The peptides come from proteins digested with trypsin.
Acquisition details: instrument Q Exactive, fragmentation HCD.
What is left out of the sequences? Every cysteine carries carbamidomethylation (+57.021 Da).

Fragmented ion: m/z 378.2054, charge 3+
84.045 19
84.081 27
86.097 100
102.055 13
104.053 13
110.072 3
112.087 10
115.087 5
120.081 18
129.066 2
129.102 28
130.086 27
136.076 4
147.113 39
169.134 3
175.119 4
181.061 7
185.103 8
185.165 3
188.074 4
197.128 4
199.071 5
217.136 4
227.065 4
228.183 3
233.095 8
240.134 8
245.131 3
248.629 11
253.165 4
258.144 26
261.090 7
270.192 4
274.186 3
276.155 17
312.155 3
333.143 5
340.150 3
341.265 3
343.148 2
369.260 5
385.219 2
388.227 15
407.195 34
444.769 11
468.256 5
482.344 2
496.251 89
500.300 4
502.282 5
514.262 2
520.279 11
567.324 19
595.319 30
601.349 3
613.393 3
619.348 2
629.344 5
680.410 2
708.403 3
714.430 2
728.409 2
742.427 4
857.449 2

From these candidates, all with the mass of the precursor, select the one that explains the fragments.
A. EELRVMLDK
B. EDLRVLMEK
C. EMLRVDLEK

B fits best. Matches among the b and y ions: 2 for A, 10 for B and 6 for C.

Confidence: near certain, 99%
Explained peaks: 84.045 immonium E-18 | 84.081 immonium K-17 | 86.097 immonium L/I | 102.055 a1 | 104.053 immonium M | 112.087 immonium R-17 | 129.102 y1-18 | 130.086 y1-17 | 147.113 y1 | 217.136 int. LM-28 | 227.065 b2-18 | 233.095 int. ME-28 | 245.131 int. LM | 248.629 b4-18^2 | 258.144 y2-18 | 261.090 int. ME | 270.192 int. LR | 276.155 y2 | 340.150 b3-18 | 369.260 int. LRV | 385.219 int. DLR | 388.227 y6^2 | 407.195 y3 | 444.769 y7^2 | 482.344 int. LRVL | 496.251 b4-18 | 500.300 int. RVLM | 502.282 y8^2 | 514.262 b4 | 520.279 y4 | 595.319 b5-18 | 619.348 y5 | 708.403 b6-18 | 857.449 b7